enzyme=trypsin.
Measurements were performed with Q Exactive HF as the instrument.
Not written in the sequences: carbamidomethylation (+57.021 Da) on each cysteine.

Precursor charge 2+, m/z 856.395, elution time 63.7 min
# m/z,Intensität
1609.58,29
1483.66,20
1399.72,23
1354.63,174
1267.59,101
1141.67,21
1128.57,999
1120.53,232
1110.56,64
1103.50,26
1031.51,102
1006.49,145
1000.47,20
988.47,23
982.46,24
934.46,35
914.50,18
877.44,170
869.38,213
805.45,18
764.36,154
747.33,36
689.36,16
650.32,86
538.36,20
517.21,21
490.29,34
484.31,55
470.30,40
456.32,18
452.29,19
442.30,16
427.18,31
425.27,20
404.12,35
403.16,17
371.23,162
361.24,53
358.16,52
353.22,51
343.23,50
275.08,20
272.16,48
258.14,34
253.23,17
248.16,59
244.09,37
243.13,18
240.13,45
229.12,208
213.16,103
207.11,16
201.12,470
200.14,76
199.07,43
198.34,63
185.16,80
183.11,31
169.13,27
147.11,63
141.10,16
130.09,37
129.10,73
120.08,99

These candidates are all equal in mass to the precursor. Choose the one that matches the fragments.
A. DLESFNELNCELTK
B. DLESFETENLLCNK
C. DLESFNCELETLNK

A - DLESFNELNCELTK. Ion types: b and y; matched: 14 for A, 7 for B and 8 for C.

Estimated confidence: 99%
Fragment matches: 120.08 [Imm-F]; 129.10 [y1-H2O]; 130.09 [y1-NH3]; 147.11 [y1]; 201.12 [a2]; 229.12 [b2]; 243.13 [internal LE]; 244.09 [internal NE]; 248.16 [y2]; 275.08 [internal NC]; 343.23 [y3-H2O]; 358.16 [b3]; 361.24 [y3]; 403.16 [internal CEL]; 404.12 [internal NCE]; 427.18 [b4-H2O]; 490.29 [y4]; 517.21 [internal ELNC]; 650.32 [y5]; 747.33 [y6-NH3]; 764.36 [y6]; 877.44 [y7]; 988.47 [y8-H2O]; 1006.49 [y8]; 1103.50 [y9-NH3]; 1120.53 [y9]; 1267.59 [y10]; 1354.63 [y11]; 1483.66 [y12]
Apparently also in the isolation window: VIVTGLPPTGSWQDLK, 2+, precursor 855.97. Ions: 213.16 [b2]; 470.30 [b5]; 689.36 [y5]; 934.46 [y8]; 1031.51 [y9]; 1128.57 [y10]; 1399.72 [y13]